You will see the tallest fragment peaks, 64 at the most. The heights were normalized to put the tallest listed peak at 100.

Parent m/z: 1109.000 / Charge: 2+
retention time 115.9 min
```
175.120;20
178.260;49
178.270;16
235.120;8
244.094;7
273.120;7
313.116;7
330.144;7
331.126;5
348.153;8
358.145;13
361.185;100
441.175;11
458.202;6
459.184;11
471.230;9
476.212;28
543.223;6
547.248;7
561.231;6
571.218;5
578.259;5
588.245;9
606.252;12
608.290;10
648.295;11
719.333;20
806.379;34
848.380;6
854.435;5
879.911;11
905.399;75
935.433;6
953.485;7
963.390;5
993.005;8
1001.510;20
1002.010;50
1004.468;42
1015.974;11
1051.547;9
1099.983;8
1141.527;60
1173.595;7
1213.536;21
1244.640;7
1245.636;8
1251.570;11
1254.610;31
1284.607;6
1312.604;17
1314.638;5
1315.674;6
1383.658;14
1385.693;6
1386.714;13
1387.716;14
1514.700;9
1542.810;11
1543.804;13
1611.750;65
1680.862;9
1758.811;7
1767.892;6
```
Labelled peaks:
175.120  y1
244.094  b3
273.120  int. GSQ
313.116  b4-H2O
331.126  b4
358.145  int. PME
361.185  y3
441.175  b5-H2O
458.202  y4-H2O
459.184  b5
471.230  int. PMEL
476.212  y4
547.248  y5
578.259  a6
588.245  b6-H2O
606.252  b6
608.290  int. PMELH
648.295  y6
719.333  y7
806.379  y15(2+)
848.380  y8
879.911  y16(2+)
905.399  y9
935.433  y17-NH3(2+)
963.390  b9
1004.468  y10
1015.974  y19(2+)
1141.527  y11
1213.536  b11
1254.610  y12
1284.607  a12
1312.604  b12
1383.658  y13
1514.700  y14
1611.750  y15
1758.811  y16
Plausible peptides:
1. ADGSQFPMELHVGEATAN[Deamidated]GER, near certain
Formula: C92H141N27O35S
Intensity explained: 69%
Cleavages seen: 18 of 20
Source protein: Sensor protein FixL (fixL, Q2JYD8)
Organism: Rhizobium etli

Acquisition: The origin of the sample is Rhizobium etli CFN 42. The sample: strain: CFN42; material: bacteroids from root nodules; setting: symbiosis with Phaseolus vulgaris; time: 18 days post-inoculation. Digest: trypsin. Peptides were fragmented with HCD and the spectra were recorded on LTQ.